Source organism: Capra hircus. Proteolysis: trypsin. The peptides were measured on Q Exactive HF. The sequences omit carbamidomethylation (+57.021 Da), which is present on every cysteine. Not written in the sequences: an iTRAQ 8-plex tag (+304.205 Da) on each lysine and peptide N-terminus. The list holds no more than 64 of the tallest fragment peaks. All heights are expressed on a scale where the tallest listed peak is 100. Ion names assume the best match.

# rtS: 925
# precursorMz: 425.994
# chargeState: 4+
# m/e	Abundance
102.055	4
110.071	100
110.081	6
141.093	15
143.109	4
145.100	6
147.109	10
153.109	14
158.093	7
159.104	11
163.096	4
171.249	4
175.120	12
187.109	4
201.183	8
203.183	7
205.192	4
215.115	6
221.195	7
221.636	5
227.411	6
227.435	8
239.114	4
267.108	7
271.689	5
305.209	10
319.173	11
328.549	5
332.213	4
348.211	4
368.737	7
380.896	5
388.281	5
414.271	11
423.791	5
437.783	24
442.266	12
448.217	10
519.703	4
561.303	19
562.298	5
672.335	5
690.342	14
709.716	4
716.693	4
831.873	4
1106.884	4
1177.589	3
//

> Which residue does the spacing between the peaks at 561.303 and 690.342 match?
Observed 129.039, residue mass 129.043, matched to glutamate (E).

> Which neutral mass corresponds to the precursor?
Neutral mass: 1699.947 Da; formula: (m/z − 1.00728) × 4.

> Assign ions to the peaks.
102.055 -> imm(E); 110.071 -> imm(H); 158.093 -> y_1-NH3; 175.120 -> y_1; 215.115 -> y_2-NH3; 221.636 -> b_1²⁺; 239.114 -> int(HE-CO); 267.108 -> int(HE); 319.173 -> y_3; 380.896 -> b_4³⁺; 414.271 -> a_1; 437.783 -> b_2²⁺; 442.266 -> b_1; 448.217 -> y_4; 561.303 -> y_5; 672.335 -> y_6-H2O; 690.342 -> y_6

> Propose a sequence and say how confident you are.
HKHEIESGR
Certainty: very strong, 99%

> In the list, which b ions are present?
b1, b2 and b4.